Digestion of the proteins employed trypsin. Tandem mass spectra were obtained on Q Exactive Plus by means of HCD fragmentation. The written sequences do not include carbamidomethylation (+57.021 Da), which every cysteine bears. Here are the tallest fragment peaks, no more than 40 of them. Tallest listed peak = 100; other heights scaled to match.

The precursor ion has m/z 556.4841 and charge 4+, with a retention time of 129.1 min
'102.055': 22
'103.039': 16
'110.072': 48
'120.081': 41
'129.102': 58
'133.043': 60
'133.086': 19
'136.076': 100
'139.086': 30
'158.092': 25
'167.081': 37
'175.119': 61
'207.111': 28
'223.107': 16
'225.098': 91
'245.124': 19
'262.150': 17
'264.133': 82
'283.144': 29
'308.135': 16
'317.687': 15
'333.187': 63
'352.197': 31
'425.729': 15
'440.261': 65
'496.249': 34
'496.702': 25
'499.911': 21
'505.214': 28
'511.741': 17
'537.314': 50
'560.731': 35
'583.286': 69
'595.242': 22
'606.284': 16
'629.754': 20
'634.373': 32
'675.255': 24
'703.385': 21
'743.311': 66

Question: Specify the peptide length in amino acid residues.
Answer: The peptide is 18 residues long.

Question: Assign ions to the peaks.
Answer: 102.055 is imm(E); 110.072 is imm(H); 120.081 is imm(F); 133.043 is imm(C(cam)); 136.076 is imm(Y); 158.092 is y(1)-NH3; 175.119 is y(1); 225.098 is b(2); 245.124 is y(2)-NH3; 262.150 is y(2); 308.135 is b(3)-H3PO4; 333.187 is y(3); 496.249 is y(4); 496.702 is b(8)++; 511.741 is b(9)-H3PO4++; 560.731 is b(9)++; 583.286 is y(5); 675.255 is b(11)-H2O++; 743.311 is y(6)

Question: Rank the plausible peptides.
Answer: SHT(ph)GERPFQCSLCSYASR (confidence 0.85); or S(ph)HTGERPFQCSLCSYASR (confidence 0.10)